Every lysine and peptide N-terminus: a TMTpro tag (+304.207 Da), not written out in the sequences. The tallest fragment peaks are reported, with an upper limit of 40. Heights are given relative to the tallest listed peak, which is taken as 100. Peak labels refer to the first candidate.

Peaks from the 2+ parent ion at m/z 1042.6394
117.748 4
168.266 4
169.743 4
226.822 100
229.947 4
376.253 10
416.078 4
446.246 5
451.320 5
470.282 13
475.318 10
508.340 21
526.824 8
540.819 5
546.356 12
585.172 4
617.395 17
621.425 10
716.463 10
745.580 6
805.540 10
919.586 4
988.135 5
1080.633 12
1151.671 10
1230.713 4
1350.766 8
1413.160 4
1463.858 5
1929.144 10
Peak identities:
- y1 +K, 451.320
- y2 +G, 508.340
- y3 +I, 621.425
- y5 +AL, 805.540
- b1 +A, 376.253
- b2 +V, 475.318
- b3 +A, 546.356
- b4 +A, 617.395
- b5 +V, 716.463
- b9, 1080.633
- b10 +A, 1151.671
- b12 +QA, 1350.766
- b13 +L, 1463.858
Putative peptide: AVAAVN(-nh3)GPIAQALIGK
ID confidence: very weak
Other possibilities: AVAAVN(-nh3)GPIAQAILGK [very weak]
Leucine and isoleucine cannot be told apart here.
Neutral mass: 2083.264 Da

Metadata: The protease used was trypsin. Measurements were performed with Orbitrap Fusion Lumos as the instrument.